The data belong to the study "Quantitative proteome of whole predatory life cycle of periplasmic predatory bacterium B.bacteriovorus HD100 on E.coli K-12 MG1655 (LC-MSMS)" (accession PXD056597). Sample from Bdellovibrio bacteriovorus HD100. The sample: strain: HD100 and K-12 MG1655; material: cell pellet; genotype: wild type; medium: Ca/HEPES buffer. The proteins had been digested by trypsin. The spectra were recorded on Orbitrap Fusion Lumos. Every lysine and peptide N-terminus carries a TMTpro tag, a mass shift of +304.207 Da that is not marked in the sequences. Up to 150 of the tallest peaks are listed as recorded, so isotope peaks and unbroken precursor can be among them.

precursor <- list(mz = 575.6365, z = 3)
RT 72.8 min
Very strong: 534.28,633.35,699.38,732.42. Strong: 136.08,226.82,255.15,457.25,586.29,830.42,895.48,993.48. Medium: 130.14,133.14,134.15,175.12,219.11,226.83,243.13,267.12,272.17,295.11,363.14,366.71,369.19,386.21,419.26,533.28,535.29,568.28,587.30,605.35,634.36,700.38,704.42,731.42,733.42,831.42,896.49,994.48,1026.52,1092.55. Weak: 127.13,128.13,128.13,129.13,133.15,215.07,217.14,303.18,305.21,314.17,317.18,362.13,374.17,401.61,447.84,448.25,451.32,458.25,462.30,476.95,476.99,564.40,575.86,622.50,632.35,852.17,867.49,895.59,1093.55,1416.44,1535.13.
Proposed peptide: NDVVYMLEANPR, probability 99%
Modifications: only the fixed ones
Precursor mass error: -0.7 ppm
Protein: Carbamoyl-phosphate synthase (carB, Q6MPJ5)
Protein's organism: Bdellovibrio bacteriovorus
Observed mass: 1723.888 Da
Fragment matches: 175.12: y1 | 272.17: y2 | 386.21: y3 | 457.25: y4 | 586.29: y5 | 699.38: y6 | 830.42: y7 | 993.48: y8 | 1092.55: y9 | 419.26: b1 | 534.28: b2 | 633.35: b3 | 732.42: b4 | 895.48: b5 | 1026.52: b6 | 255.15: y2-NH3 | 369.19: y3-NH3 | 568.28: y5-H2O | 605.35: a3 | 704.42: a4 | 867.49: a5 | 243.13: internal-LE | 267.12: internal-YM-CO | 295.11: internal-YM | 314.17: internal-DVV | 374.17: internal-MLE | 136.08: immonium Y | 305.21: tag ion | 127.13: reporter ion | 128.13: reporter ion | 128.13: reporter ion | 129.13: reporter ion | 130.14: reporter ion | 133.14: reporter ion | 133.15: reporter ion | 134.15: reporter ion | 458.25: y4 M+1 | 535.29: b2 M+1 | 587.30: y5 M+1 | 634.36: b3 M+1 | 700.38: y6 M+1 | 733.42: b4 M+1 | 831.42: y7 M+1 | 896.49: b5 M+1 | 994.48: y8 M+1 | 1093.55: y9 M+1